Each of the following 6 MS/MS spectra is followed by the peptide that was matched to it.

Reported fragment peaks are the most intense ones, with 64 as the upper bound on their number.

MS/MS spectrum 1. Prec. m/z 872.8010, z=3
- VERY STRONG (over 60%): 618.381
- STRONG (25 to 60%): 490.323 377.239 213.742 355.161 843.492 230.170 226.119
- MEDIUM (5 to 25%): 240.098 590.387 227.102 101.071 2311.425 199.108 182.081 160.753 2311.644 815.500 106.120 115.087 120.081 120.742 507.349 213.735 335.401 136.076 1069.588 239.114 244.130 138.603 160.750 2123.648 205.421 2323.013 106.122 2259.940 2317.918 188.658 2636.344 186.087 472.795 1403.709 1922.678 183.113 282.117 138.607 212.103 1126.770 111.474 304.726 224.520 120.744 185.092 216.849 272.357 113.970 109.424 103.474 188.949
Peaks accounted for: y(1) +Y at 182.081 | b(1) +[TMT6plex]-F at 377.239 | b(2) +L at 490.323 | b(3) +Q at 618.381 | b(5) +PQ at 843.492 | b(7) +PE at 1069.588 | a(3) at 590.387 | a(5) at 815.500 | internal-QPE at 355.161 | imm(Q) at 101.071 | imm(F) at 120.081 | imm(Y) at 136.076 | whole tag at 230.170
Putative peptide: [TMT6plex]-FLQPQPEQVNAIEQLIQQTY - 90%
Chemical formula: C116[13C]4H187N28[15N]O36
Precursor error: +0.5 ppm
Source protein: U3 small nucleolar ribonucleoprotein protein MPP10 (Dmel\CG13097, Q9VLK1)
Location: 30-49
Taxon: Drosophila melanogaster

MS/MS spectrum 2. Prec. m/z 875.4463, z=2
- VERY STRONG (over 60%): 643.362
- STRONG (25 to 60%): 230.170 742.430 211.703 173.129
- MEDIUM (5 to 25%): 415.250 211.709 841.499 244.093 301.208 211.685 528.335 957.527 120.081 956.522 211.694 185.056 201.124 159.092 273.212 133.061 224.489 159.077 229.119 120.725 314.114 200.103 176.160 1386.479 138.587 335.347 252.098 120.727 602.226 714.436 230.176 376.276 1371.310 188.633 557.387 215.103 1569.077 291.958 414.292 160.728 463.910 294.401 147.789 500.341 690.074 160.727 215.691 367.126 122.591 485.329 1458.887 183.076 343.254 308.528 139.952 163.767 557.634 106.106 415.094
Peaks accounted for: b(1) +[TMT6plex]-A at 301.208 | b(2) +N at 415.250 | b(3) +L at 528.335 | b(4) +D at 643.362 | b(5) +V at 742.430 | b(6) +V at 841.499 | b(7) +D at 956.522 | a(1) at 273.212 | a(3) at 500.341 | a(5) at 714.436 | imm(F) at 120.081 | whole tag at 230.170 | b(7) iso1 at 957.527
Putative peptide: [TMT6plex]-ANLDVVDQASIDNF - 99%
Chemical formula: C73[13C]4H121N18[15N]O27
Precursor error: -0.2 ppm
Source protein: Enolase (Eno, P15007)
Location: 147-160
Taxon: Drosophila melanogaster

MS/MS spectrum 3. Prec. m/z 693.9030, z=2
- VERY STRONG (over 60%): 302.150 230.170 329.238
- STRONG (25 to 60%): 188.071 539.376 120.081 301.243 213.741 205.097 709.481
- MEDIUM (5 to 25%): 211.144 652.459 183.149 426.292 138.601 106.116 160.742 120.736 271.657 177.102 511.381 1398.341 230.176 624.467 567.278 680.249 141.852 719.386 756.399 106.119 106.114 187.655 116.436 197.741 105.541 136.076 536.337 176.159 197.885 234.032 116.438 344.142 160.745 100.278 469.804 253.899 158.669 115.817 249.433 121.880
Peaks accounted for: y(1) +W at 205.097 | y(2) +P at 302.150 | b(1) +[TMT6plex]-V at 329.238 | b(2) +P at 426.292 | b(3) +L at 539.376 | b(4) +I at 652.459 | b(5) +G at 709.481 | a(1) at 301.243 | a(3) at 511.381 | a(4) at 624.467 | internal-PL-CO at 183.149 | internal-PL at 211.144 | imm(F) at 120.081 | whole tag at 230.170
Putative peptide: [TMT6plex]-VPLIGFTGAPW - 99%
Chemical formula: C66[13C]4H104N13[15N]O15
Precursor error: +0.3 ppm
Source protein: Uroporphyrinogen decarboxylase (Urod, Q9V595)
Location: 144-154
Taxon: Drosophila melanogaster

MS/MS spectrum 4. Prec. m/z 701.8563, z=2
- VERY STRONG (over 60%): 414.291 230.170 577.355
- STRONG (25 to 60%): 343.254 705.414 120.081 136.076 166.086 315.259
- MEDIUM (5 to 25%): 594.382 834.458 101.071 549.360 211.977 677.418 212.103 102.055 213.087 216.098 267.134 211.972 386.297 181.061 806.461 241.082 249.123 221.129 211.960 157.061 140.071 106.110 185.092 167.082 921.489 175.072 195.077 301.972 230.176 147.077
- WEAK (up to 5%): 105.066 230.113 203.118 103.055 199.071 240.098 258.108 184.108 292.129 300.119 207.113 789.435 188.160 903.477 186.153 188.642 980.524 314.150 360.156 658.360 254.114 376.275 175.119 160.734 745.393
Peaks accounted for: y(1) +F at 166.086 | y(2) +T at 267.134 | b(1) +[TMT6plex]-I at 343.254 | b(2) +A at 414.291 | b(3) +Y at 577.355 | b(4) +Q at 705.414 | b(5) +E at 834.458 | b(6) +S at 921.489 | y(2)-H2O at 249.123 | b(6)-H2O at 903.477 | a(1) at 315.259 | a(2) at 386.297 | a(3) at 549.360 | a(4) at 677.418 | a(5) at 806.461 | internal-SS-CO at 147.077 | internal-SS-H2O at 157.061 | internal-SS at 175.072 | internal-QT-H2O at 212.103 | internal-SQ at 216.098 | internal-QT at 230.113 | internal-QE-H2O at 240.098 | internal-QE at 258.108 | internal-YQ at 292.129 | imm(Q) at 101.071 | imm(E) at 102.055 | imm(F) at 120.081 | imm(Y) at 136.076 | whole tag at 230.170
Putative peptide: [TMT6plex]-IAYQESSQTF - 99%
Chemical formula: C60[13C]4H96N13[15N]O21
Precursor error: +0.1 ppm
Source protein: DNA damage-binding protein 1 (pic, Q9XYZ5)
Location: 723-732
Taxon: Drosophila melanogaster

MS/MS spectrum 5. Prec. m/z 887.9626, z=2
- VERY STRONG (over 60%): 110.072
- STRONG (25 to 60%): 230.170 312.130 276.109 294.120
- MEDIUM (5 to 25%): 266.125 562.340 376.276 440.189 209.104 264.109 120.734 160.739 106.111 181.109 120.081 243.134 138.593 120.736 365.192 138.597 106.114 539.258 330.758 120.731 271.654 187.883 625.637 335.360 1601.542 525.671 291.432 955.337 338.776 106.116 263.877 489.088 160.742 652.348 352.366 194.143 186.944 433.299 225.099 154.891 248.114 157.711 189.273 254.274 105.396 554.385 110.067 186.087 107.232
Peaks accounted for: y(1) +K[TMT6plex] at 376.276 | y(2) +G at 433.299 | y(3) +E at 562.340 | b(3) +SSH at 312.130 | b(5) +AG at 440.189 | b(6) +V at 539.258 | b(7) +L at 652.348 | b(3)-H2O at 294.120 | internal-HAG at 266.125 | internal-HAGV at 365.192 | imm(H) at 110.072 | imm(F) at 120.081 | whole tag at 230.170
Putative peptide: SSHAGVLEFVADEGK[TMT6plex] - 99%
Chemical formula: C75[13C]4H124N19[15N]O26
Precursor error: +0.4 ppm
Source protein: Ubiquitin fusion degradation protein 1 homolog (Ufd1, Q9VTF9)
Location: 74-88
Taxon: Drosophila melanogaster

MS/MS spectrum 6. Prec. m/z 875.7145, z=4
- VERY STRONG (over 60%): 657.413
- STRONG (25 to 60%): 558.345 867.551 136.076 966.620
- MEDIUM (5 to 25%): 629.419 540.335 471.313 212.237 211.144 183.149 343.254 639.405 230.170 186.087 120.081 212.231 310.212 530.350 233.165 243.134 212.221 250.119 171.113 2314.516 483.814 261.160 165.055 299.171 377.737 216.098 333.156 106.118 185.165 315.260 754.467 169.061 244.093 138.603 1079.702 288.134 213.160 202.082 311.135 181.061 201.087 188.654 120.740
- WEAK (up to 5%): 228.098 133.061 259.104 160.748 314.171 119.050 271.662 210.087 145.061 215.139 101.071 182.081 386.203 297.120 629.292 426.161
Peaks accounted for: y(1) +Y at 182.081 | b(1) +[TMT6plex]-I at 343.254 | b(2) +Q at 471.313 | b(3) +S at 558.345 | b(4) +V at 657.413 | b(5) +P at 754.467 | b(6) +L at 867.551 | b(7) +V at 966.620 | b(8) +I at 1079.702 | b(3)-H2O at 540.335 | b(4)-H2O at 639.405 | a(1) at 315.260 | a(3) at 530.350 | a(4) at 629.419 | internal-GS at 145.061 | internal-IG at 171.113 | internal-PL-CO at 183.149 | internal-LV-CO at 185.165 | internal-GQ at 186.087 | internal-EA at 201.087 | internal-SN at 202.082 | internal-PL at 211.144 | internal-LV at 213.160 | internal-LE-CO at 215.139 | internal-QS at 216.098 | internal-FL-CO at 233.165 | internal-LE at 243.134 | internal-DQ at 244.093 | internal-GSN at 259.104 | internal-FL at 261.160 | internal-IGQ at 299.171 | internal-VPL at 310.212 | internal-LEA at 314.171 | internal-GQF at 333.156 | internal-NTGI at 386.203 | imm(Q) at 101.071 | imm(F) at 120.081 | imm(Y) at 136.076 | whole tag at 230.170
Putative peptide: [TMT6plex]-IQSVPLVIGQFLEAVDQNTGIVGSTTGSNYY - 90%
Chemical formula: C154[13C]4H248N37[15N]O51
Precursor error: +5.8 ppm

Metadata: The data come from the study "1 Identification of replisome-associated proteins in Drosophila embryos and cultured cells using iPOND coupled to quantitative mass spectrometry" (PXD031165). This one is from Drosophila melanogaster. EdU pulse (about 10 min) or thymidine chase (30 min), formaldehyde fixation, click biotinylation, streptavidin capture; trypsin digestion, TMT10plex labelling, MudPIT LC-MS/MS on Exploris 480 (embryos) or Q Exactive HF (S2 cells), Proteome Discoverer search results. The sample: material: whole embryos; time: 3-5 h after egg laying (post-MZT); extract: iPOND streptavidin pull-down of EdU-labelled nascent chromatin; multiplexed conditions: EdU pulse and thymidine chase replicates. Cleavage enzyme: trypsin. Fragmentation | HCD.